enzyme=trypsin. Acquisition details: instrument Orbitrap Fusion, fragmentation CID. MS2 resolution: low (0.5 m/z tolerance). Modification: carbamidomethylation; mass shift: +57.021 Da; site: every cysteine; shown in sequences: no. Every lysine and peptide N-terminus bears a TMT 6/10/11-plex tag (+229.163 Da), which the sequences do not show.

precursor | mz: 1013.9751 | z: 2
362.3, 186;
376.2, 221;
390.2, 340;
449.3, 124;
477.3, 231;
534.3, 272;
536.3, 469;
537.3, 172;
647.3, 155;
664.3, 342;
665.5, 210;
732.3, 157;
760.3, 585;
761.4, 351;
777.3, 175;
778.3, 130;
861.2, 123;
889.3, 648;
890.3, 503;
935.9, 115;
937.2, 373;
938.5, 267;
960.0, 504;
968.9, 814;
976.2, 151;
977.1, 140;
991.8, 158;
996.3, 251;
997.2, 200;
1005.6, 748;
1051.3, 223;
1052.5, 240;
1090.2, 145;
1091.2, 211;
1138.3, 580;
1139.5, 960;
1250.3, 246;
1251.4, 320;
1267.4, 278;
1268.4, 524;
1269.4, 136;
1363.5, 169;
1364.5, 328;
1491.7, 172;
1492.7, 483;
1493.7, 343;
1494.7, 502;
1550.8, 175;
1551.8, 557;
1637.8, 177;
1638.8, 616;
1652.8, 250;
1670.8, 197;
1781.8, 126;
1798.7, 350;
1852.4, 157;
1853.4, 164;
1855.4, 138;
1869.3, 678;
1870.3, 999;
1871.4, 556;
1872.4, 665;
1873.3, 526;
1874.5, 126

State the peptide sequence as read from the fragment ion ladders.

The precursor has m/z 1013.9751 and charge 2+, which gives a neutral mass of 2025.936 Da.

In the y series, reading runs from the C-terminus and begins at water plus a proton (19.018):
y1 376.2: +357.2 = K(+229.16)
y2 536.3: +160.1 = C(+57.02)
y3 664.3: +128.0 = Q
y4 777.3: +113.0 = L/I
y5 937.2: +159.9 = C(+57.02)
y6 1051.3: +114.1 = N
y7 1138.3: +87.0 = S
y8 1267.4: +129.1 = E
y? 1550.8: +283.4 = possibly P + W
y? 1637.8: +87.0 = S
Intact peptide (MH+) less the final y ion: 389.1 = C(+57.02) with the terminal +229.16

b series, read from the N-terminus, beginning at a proton (1.007):
b1 390.2: +389.2 = C(+57.02) with the terminal +229.16
b2 477.3: +87.1 = S
b3 534.3: +57.0 = G
b5 760.3: +226.0 = possibly E + P, or L/I + L/I
b6 889.3: +129.0 = E
b7 976.2: +86.9 = S
b8 1090.2: +114.0 = N
b9 1250.3: +160.1 = C(+57.02)
b10 1363.5: +113.2 = L/I
b11 1491.7: +128.2 = Q
Remainder from the last b ion to MH+ minus water: 517.2 = possibly C(+57.02) + K(+229.16)

Reading, N- to C-terminus: CSG<gap 226.0>ESNCLQCK (unresolved stretches are given as masses). Each L may be isoleucine.

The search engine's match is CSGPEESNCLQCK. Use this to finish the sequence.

PE accounts for the 226.0 gap (calc. 226.095).
The whole peptide comes to 2025.932 Da, against 2025.936 measured.

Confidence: 99%
Peaks accounted for: 376.2 = y1+, 536.3 = y2+, 664.3 = y3+, 777.3 = y4+, 937.2 = y5+, 1051.3 = y6+, 1138.3 = y7+, 1267.4 = y8+, 1550.8 = y11+, 1637.8 = y12+, 390.2 = b1+, 477.3 = b2+, 534.3 = b3+, 760.3 = b5+, 889.3 = b6+, 976.2 = b7+, 1090.2 = b8+, 1250.3 = b9+, 1363.5 = b10+, 1491.7 = b11+, 647.3 = y3-NH3+, 362.3 = a1+, 449.3 = a2+, 732.3 = a5+, 537.3 = y2+ iso1, 761.4 = b5+ iso1